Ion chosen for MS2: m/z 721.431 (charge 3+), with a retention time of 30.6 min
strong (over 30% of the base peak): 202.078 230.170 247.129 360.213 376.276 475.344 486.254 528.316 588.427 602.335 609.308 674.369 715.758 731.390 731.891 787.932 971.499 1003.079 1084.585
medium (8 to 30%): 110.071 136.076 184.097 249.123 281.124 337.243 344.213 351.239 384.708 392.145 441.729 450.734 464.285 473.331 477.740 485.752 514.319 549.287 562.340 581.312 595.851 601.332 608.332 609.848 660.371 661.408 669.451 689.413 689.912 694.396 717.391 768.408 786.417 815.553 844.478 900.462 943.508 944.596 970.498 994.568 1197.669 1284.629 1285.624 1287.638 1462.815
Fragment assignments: 376.276 = y1 +K(+229.16), 475.344 = y2 +V, 588.427 = y3 +I, 815.553 = y5 +NI, 944.596 = y6 +E, 344.213 = b1 +(+229.16)-N, 351.239 = b2++ +K(+229.16), 464.285 = b4++ +PE, 528.316 = b5++ +Q, 609.848 = b6++ +Y, 674.369 = b7++ +E, 731.390 = b8++ +N, 787.932 = b9++ +I, 844.478 = b10++ +I, 601.332 = b6-NH3++, 715.758 = p-NH3+++, 136.076 = immonium Y, 230.170 = intact tag, 731.891 = b8++ iso1
Potential peptides:
1) (+229.16)-NK(+229.16)PEQYENIIVK(+229.16) (99%)
Formula: C90[13C]12H167N20[15N]3O27 | Intensity explained: 37% | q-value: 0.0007 | Neutral mass: 2161.271 Da | Order not shown by the fragments: P3-E4

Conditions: Source organism: Chryseobacterium sp. P567. Recorded for this sample: strain: WX1; material: cells; time: 24 h; medium: doxycycline degradation medium. enzyme=trypsin. Instrument = Orbitrap Exploris 480; fragmentation = HCD.